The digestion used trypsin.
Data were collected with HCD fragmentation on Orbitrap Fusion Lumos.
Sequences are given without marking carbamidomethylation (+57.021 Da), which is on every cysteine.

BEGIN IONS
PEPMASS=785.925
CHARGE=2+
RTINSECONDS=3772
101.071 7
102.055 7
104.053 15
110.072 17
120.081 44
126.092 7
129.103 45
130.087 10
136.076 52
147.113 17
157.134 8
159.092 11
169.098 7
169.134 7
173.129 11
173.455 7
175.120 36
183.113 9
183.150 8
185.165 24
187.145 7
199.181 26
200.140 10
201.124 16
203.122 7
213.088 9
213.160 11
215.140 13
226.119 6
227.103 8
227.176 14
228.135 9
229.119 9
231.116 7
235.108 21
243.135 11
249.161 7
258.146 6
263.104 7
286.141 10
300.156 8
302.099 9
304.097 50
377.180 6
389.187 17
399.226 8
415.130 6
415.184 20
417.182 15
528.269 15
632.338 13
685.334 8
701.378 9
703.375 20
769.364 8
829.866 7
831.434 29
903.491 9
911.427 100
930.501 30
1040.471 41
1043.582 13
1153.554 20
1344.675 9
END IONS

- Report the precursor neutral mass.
  Using (m/z − 1.00728) × 2, the mass is 1569.835 Da.

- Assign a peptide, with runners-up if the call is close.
  ILDDALVQAAALSDR [99%]

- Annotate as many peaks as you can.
  imm(Q) at 101.071, y1 at 175.120, a2 at 199.181, b2 at 227.176, DAL internal at 300.156, DDA internal at 302.099, y3 at 377.180, DALV internal at 399.226, LDDA internal at 415.184, b5 at 528.269, y6 at 632.338, y7 at 703.375, y8 at 831.434, y9 at 930.501, y10 at 1043.582, y13 at 1344.675
Likely co-fragmented peptide: MGDLLEPEYFAER [z=2] - b3 at 304.097, b4 at 417.182, y5 at 685.334, y7 at 911.427, y8 at 1040.471, y9 at 1153.554